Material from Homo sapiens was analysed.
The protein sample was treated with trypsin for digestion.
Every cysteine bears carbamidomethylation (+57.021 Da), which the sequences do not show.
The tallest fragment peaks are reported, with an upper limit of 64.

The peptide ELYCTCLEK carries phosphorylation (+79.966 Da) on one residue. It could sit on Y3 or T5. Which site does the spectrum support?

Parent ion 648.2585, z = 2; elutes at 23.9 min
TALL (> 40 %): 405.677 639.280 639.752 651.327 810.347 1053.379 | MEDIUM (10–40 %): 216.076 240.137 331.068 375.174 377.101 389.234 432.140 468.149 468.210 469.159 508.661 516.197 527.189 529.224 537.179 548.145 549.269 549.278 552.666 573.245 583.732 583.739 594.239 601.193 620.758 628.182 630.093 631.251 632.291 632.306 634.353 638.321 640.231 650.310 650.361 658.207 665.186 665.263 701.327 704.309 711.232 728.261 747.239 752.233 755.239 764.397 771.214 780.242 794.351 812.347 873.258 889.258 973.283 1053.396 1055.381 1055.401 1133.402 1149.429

Position of the modification: Y3. Written out: ELY[+79.9663]CTCLEK. y_6++ at 405.677, y_5 at 650.310 and y_6 at 810.347 can be matched with the modification on Y3, but not with it on T5.

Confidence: confident
Interpreted peaks: 389.234 y_3 | 405.677 y_6++ | 468.149 b_3-H2O | 527.189 y_7++ | 549.269 y_4 | 583.732 y_8++ | 628.182 b_4-H2O | 632.306 y_5-H2O | 650.310 y_5 | 747.239 b_5 | 810.347 y_6 | 889.258 b_6-H2O | 1053.379 y_7 | 1149.429 y_8-NH3